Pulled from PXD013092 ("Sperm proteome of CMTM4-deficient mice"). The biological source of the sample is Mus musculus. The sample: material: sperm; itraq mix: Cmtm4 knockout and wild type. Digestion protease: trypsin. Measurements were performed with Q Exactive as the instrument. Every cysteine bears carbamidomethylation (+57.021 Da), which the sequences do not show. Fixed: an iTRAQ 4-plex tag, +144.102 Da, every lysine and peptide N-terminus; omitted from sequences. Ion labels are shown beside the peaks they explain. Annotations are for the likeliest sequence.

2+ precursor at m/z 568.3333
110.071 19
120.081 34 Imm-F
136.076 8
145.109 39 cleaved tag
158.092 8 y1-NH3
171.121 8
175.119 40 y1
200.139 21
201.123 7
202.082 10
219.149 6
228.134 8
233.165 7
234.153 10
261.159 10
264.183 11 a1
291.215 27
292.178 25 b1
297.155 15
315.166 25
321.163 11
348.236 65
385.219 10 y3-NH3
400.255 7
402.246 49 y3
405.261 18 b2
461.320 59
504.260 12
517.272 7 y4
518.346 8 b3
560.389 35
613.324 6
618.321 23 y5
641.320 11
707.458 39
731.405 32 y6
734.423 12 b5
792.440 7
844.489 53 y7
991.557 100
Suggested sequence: FLLTDNLR
Probability correct: 99%
Calculated monoisotopic mass: 1134.6519 Da; Error: +0.1 ppm; Intensity explained: 41%; Cleavages seen: 6 of 7; Cleavage: one end was not made by the enzyme; Residues whose order the peaks leave open: N6-L7